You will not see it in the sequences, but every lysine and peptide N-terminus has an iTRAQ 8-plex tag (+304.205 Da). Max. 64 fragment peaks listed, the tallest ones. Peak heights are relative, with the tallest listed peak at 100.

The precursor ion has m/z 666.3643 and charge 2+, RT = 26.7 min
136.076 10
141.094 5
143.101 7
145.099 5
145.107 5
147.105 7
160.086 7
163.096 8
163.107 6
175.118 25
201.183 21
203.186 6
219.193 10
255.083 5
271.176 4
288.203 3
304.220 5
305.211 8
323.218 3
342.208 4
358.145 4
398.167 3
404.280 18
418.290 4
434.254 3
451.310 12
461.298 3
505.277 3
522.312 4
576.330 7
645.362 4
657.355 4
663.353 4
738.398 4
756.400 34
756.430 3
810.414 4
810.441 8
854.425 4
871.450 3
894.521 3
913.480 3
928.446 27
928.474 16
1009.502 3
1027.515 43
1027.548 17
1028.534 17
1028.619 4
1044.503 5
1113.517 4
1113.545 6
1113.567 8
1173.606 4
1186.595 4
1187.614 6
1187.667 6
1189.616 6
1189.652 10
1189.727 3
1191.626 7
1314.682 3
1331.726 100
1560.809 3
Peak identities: imm Y (136.076) | y1 (175.118) | y2-NH3 (271.176) | y2 (288.203) | tag ion (305.211) | y3-NH3 (342.208) | int(SFY) (398.167) | b1 (404.280) | b2 (461.298) | y4-NH3 (505.277) | y4 (522.312) | b3 (576.330) | b4-H2O (645.362) | prec-H2O²⁺ (657.355) | b4 (663.353) | y6-H2O (738.398) | y6 (756.400) | b5 (810.441) | y8 (928.446) | prec (1331.726)
Suggested sequence: VGDSFYALR (confidence 99%)
Monoisotopic mass: 1330.7188 Da
Matched intensity: 47%
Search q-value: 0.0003
From protein: GNAT family acetyltransferase (TEU_06850, A0A097QUB6)
Species: Thermococcus eurythermalis
Measured neutral mass: 1330.714 Da
Order not fixed by the main ion series: Y6-A7

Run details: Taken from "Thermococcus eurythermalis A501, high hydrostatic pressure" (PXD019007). The sample was prepared from Thermococcus eurythermalis. Recorded for this sample: strain: A501; material: cells; medium: Thermococcales rich medium; genome: CP008887-CP008888. The protease here was trypsin. The mass spectrometer used for acquisition was TripleTOF 5600.